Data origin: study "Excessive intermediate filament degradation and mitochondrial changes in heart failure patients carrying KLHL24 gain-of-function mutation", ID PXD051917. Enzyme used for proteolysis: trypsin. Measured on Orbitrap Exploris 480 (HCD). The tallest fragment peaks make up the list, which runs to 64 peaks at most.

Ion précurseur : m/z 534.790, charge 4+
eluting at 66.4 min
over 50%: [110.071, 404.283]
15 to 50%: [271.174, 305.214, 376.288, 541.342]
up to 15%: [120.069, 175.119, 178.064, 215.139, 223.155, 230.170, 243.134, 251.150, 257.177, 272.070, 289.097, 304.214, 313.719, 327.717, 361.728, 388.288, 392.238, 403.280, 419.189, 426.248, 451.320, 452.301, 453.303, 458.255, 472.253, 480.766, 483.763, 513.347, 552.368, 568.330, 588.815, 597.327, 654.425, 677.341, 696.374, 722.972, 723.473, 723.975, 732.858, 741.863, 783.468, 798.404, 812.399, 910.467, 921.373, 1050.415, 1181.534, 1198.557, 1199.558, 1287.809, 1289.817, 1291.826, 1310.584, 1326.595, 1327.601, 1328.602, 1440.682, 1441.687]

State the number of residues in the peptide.
Number of residues: 12.

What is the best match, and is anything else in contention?
(+304.21)-VHLEC(+57.02)QVDEDRK(+304.21), probability 99%

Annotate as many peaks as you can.
451.320 y1; 304.214 y2++; 361.728 y3++; 426.248 y4++; 483.763 y5++; 597.327 y7++; 677.341 y8++; 741.863 y9++; 798.404 y10++; 404.283 b1; 541.342 b2; 271.174 b2++; 654.425 b3; 327.717 b3++; 783.468 b4; 392.238 b4++; 472.253 b5++; 588.815 y7-NH3++; 732.858 y9-H2O++; 376.288 a1; 513.347 a2; 215.139 internal LE-CO; 223.155 internal HL-CO; 243.134 internal LE; 251.150 internal HL; 289.097 internal C(+57.02)Q; 110.071 immonium H; 305.214 tag ion

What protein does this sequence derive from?
Titin (TTN, Q8WZ42), residues 4588 to 4599.